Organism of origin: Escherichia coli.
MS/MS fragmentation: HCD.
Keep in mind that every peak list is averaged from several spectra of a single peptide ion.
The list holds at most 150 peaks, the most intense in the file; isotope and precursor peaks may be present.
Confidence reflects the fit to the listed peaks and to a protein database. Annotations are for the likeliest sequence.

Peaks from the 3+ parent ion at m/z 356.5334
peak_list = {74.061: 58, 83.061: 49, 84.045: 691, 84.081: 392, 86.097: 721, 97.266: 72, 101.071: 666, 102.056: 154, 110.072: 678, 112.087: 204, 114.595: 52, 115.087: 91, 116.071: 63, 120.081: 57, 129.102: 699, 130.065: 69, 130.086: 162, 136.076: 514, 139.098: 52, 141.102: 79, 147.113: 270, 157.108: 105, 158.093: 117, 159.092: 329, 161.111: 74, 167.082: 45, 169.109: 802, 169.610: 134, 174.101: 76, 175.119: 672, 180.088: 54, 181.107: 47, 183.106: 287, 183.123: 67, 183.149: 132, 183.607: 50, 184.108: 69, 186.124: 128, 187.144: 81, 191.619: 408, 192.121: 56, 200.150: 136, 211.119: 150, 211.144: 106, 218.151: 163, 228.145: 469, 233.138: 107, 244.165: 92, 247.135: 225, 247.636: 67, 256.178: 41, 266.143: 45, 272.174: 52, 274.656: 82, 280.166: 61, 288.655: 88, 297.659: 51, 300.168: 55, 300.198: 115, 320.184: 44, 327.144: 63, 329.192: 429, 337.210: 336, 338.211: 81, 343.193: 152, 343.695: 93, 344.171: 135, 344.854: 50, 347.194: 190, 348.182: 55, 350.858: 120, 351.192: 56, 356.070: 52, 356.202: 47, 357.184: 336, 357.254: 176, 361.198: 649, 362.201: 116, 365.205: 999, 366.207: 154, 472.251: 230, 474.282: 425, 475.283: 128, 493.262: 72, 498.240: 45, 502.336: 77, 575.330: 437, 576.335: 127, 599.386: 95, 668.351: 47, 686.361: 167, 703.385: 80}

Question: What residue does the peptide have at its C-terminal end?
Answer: Arginine, i.e. R.

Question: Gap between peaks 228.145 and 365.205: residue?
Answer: The two peaks differ by 137.060; this matches histidine (H), residue mass 137.059.

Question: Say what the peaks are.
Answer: 175.119 = y1 +R | 361.198 = y2 +W | 474.282 = y3 +L | 575.330 = y4 +T | 703.385 = y5 +Q | 228.145 = b2 +RA | 365.205 = b3 +H | 183.106 = b3(2+) | 493.262 = b4 +Q | 247.135 = b4(2+) | 297.659 = b5(2+) +T | 157.108 = y1-18 | 158.093 = y1-17 | 344.171 = y2-17 | 686.361 = y5-17 | 343.193 = y5-18(2+) | 211.119 = b2-17 | 347.194 = b3-18 | 348.182 = b3-17 | 174.101 = b3-18(2+) | 288.655 = b5-18(2+) | 200.150 = a2 | 337.210 = a3 | 350.858 = prec-17(3+) | 272.174 = internal LW-28 | 300.168 = internal LW | 74.061 = imm T | 84.045 = imm Q-17 | 86.097 = imm L/I | 101.071 = imm Q | 110.072 = imm H | 112.087 = imm R-17 | 159.092 = imm W | 183.607 = b3(2+)+i | 247.636 = b4(2+)+i | 338.211 = a3+i | 343.695 = y5-18(2+)+i | 351.192 = prec-17(3+)+i | 362.201 = y2+i | 366.207 = b3+i | 475.283 = y3+i | 576.335 = y4+i

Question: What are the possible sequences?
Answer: RAHQTLWR (confidence 0.99)

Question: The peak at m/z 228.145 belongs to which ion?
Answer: m/z 228.145 = b2; the first 2 residues (RA), charge 1+.

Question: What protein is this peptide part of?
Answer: UPF0229 protein YeaH (yeaH, P76235), residues 380 to 387.

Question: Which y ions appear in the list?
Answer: y1, y2, y3, y4 and y5.